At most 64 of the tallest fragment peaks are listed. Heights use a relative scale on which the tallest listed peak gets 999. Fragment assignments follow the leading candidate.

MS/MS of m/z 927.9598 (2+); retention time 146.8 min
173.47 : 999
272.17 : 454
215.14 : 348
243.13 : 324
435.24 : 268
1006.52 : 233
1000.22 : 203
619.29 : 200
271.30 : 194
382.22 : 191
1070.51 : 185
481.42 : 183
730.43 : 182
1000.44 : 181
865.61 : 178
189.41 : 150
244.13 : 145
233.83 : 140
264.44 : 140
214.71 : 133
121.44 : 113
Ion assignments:
215.14	a2
243.13	b2
272.17	y2
435.24	y3
730.43	y6-CH4SO
1070.51	y8
Proposed peptide: EIVSGWLEM[Oxidation]LM[Oxidation]VYPR
Conf.: 0.90
Alternative assignments: nothing close
Modifications: oxidation on M9 and oxidation on M11; Chemical formula: C84H131N19O24S2; Monoisotopic mass: 1853.9056 Da; Precursor error: -0.3 ppm; Explained intensity: 34%; Order taken from the database: E1-I2, V3-L7, E8-V12, P14-R15

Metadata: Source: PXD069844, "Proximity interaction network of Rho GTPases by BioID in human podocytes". Sample organism: Homo sapiens. Digest: trypsin. Data acquired on Orbitrap Fusion.